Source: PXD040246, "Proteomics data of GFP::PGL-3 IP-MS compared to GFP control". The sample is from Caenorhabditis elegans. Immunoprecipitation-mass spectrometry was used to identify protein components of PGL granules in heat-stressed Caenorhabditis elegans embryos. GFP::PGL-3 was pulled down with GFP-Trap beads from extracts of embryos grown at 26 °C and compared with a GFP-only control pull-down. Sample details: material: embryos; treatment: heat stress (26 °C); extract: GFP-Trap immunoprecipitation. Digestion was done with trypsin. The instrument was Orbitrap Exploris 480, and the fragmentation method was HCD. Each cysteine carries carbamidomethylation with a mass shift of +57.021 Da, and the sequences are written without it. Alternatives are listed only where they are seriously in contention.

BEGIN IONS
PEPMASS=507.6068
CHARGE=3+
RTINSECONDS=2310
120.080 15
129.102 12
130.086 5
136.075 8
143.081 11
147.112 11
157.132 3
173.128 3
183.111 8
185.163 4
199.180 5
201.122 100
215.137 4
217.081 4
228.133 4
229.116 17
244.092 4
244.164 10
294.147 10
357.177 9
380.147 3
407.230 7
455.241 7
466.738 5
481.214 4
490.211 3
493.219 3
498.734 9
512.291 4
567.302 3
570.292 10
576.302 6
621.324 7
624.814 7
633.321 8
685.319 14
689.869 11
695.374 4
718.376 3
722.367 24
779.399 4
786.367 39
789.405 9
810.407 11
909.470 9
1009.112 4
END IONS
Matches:
1) AALNELVDHVSGAPK (confidence 0.99)
Modifications: none
Calculated mass: 1519.7995 Da
Share of listed intensity explained: 27%
Cleavages seen: 8 of 14
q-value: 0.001
Source protein: Serine/threonine protein phosphatase 2A regulatory subunit (pptr-2, A9UJN4)
Protein positions: 141-155
Observed mass: 1519.799 Da
Order not fixed by the main ion series: E5-L6, H9-A13
Peak assignments: 129.102 y1-H2O; 130.086 y1-NH3; 143.081 b2; 147.112 y1; 244.164 y2; 357.177 LNE internal; 455.241 y9^2; 567.302 y11-H2O^2; 576.302 y11^2; 624.814 y12-NH3^2; 633.321 y12^2; 689.869 y13^2; 695.374 y7; 810.407 y8; 909.470 y9